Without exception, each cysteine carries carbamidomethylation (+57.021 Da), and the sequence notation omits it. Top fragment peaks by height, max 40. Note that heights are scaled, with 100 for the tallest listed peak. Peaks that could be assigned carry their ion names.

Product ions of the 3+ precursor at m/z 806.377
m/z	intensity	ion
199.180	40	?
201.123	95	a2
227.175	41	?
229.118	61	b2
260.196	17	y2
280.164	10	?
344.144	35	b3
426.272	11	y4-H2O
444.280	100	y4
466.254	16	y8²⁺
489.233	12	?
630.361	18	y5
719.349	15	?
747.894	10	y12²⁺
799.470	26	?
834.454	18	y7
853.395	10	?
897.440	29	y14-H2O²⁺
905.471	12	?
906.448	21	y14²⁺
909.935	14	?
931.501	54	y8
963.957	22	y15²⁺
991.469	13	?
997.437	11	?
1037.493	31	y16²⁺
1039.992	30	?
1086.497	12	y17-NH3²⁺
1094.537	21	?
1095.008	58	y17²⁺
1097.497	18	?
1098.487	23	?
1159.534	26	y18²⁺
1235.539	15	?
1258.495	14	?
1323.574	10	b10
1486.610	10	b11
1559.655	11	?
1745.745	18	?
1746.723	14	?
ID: VEDFDW[+15.9949]DRPFYPGFWPSLK
Certainty: likely
Measured neutral mass: 2416.109 Da

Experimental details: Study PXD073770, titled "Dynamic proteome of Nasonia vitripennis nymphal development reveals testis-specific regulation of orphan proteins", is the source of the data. The specimen is from Nasonia vitripennis. Protein cleavage by trypsin. Source instrument: Q Exactive HF.